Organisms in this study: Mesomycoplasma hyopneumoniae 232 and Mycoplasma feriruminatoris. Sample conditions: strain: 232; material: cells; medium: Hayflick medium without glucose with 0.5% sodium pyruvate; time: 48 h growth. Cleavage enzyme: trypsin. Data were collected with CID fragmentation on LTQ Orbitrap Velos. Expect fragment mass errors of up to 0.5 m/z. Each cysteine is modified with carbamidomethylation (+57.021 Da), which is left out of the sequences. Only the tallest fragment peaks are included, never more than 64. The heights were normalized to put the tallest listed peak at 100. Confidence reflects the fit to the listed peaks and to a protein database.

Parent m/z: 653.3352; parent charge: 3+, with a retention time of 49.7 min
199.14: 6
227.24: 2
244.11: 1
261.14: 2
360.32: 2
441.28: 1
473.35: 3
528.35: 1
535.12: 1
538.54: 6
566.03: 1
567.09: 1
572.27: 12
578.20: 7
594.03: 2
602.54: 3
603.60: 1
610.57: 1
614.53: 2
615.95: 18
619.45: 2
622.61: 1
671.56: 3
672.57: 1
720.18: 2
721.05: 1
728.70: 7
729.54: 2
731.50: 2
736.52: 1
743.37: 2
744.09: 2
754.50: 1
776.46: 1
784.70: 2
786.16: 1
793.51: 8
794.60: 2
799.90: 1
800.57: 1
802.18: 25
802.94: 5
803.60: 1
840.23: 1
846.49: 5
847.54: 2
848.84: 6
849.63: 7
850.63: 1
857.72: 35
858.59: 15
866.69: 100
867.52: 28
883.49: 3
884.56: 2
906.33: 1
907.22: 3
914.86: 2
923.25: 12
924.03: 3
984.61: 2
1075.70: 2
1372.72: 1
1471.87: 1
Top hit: LIEFNHETKDEEIVNK
Certainty: confident, 99%
Calculated mass: 1956.9793 Da; Cleavages seen: 11 of 15; Species: Mesomycoplasma hyopneumoniae; Residues whose order the peaks leave open: H6-E7, T8-K9, I13-V14, N15-K16
Peak assignments: 199.14 (a2) | 227.24 (b2) | 473.35 (y4) | 538.54 (y9++) | 572.27 (y14-H2O+++) | 578.20 (y14+++) | 602.54 (y5) | 603.60 (y5 M+1) | 614.53 (b10++) | 615.95 (y15+++) | 671.56 (y11++) | 728.70 (y12++) | 731.50 (y6) | 743.37 (b12++) | 802.18 (y13++) | 846.49 (y7) | 847.54 (y7 M+1) | 849.63 (b14++) | 857.72 (y14-H2O++) | 866.69 (y14++) | 883.49 (b7) | 884.56 (b7 M+1) | 923.25 (y15++)